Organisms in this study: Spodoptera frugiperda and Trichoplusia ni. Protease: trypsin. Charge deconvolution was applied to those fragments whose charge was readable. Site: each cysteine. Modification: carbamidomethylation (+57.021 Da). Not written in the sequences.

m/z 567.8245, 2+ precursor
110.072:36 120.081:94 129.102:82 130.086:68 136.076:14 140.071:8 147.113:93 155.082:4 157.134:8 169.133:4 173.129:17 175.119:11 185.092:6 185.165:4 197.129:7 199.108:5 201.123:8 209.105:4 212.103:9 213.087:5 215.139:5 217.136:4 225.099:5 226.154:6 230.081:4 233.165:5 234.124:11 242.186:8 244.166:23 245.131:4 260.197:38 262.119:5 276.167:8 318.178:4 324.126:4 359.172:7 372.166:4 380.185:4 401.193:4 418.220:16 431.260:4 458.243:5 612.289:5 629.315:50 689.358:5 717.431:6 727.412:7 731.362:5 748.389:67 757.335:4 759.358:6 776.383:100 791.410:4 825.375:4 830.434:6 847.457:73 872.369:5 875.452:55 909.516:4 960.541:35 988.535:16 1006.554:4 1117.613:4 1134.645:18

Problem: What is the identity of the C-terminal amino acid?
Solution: K, that is, lysine.

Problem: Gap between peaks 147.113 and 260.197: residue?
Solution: The peaks are 113.084 apart, matching leucine or isoleucine (L/I) with residue mass 113.084.

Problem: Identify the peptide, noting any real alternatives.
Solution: {"NFRPNFVLK": 0.99}

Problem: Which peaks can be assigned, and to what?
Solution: 120.081 is F immonium, 129.102 is y1-H2O, 130.086 is y1-NH3, 147.113 is y1, 212.103 is PN internal, 234.124 is a2, 242.186 is y2-H2O, 260.197 is y2, 262.119 is b2, 359.172 is PNF internal, 380.185 is b6-NH3++, 401.193 is b3-NH3, 418.220 is b3, 458.243 is PNFV internal, 612.289 is b5-NH3, 629.315 is b5, 717.431 is y6, 748.389 is a6, 759.358 is b6-NH3, 776.383 is b6, 847.457 is a7, 875.452 is b7, 960.541 is a8, 988.535 is b8, 1134.645 is precursor

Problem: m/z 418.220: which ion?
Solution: It is b3 at m/z 418.220: the first 3 residues (NFR), charge 1+.